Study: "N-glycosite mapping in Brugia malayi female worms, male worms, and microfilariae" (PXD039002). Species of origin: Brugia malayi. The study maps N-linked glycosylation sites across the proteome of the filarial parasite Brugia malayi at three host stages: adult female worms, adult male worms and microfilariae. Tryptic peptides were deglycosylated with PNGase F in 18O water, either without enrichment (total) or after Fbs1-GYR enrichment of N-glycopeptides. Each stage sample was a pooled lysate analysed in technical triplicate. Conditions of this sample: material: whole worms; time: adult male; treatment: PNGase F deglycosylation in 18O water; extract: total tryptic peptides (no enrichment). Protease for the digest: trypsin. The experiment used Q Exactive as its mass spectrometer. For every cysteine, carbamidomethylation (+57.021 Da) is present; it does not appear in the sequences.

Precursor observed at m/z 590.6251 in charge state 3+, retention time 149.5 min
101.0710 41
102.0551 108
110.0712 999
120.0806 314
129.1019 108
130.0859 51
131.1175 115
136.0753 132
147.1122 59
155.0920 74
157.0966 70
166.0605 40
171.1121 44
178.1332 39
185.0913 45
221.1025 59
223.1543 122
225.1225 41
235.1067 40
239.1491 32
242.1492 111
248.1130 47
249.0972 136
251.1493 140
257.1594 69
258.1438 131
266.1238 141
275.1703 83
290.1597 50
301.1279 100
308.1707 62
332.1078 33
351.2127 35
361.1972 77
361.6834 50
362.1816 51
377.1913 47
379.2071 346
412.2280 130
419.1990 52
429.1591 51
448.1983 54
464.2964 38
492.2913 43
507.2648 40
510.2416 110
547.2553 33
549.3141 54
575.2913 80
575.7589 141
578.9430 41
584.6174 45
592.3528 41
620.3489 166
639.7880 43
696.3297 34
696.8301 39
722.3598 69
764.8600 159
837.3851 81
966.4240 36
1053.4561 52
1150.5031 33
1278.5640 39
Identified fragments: {"110.07": "Imm-H", "379.21": "b3", "120.08": "Imm-F", "620.35": "b6", "764.86": "y13²⁺", "266.12": "QH internal", "575.76": "y9²⁺", "251.15": "HL internal", "136.08": "Imm-Y", "258.14": "y2-NH3", "412.23": "y3", "223.15": "HL-CO internal", "242.15": "b2", "510.24": "y13³⁺", "102.06": "Imm-E", "129.10": "y1-H2O", "301.13": "YH internal", "275.17": "y2", "837.39": "y6", "575.29": "y4", "361.20": "b3-H2O", "157.10": "PS-CO internal", "722.36": "y5", "257.16": "y2-H2O", "308.17": "HLG internal", "147.11": "y1", "549.31": "b5", "448.20": "FYH internal", "419.20": "y6²⁺", "1053.46": "y8", "429.16": "PSEN(+0.98) internal", "362.18": "b3-NH3", "130.09": "y1-NH3", "361.68": "y5²⁺", "185.09": "PS internal", "584.62": "precursor-H2O³⁺", "171.11": "LG internal", "639.79": "y11²⁺", "492.29": "b4", "101.07": "Imm-Q", "592.35": "a6", "225.12": "b2-NH3", "696.83": "y12²⁺ 13C", "1278.56": "y11", "464.30": "a4", "966.42": "y7", "351.21": "a3", "696.33": "y12²⁺", "332.11": "SEN(+0.98) internal", "1150.50": "y9"}
Proposed sequence: LQHLGAPSEN(+0.98)FYHQK
Certainty: very strong
Lower-ranked matches: -
Modifications: deamidation on N10 | Molecular formula: C80H116N22O24 | Mass error: +0.1 ppm | Bond coverage: 13 of 14 | Protein match: Thrombospondin type 1 domain containing protein (Bm7870, A0A4E9EZP8) | Position in protein: 575-589 | Species: Brugia malayi | Observed mass: 1768.853 Da | Residues whose order the peaks leave open: L1-Q2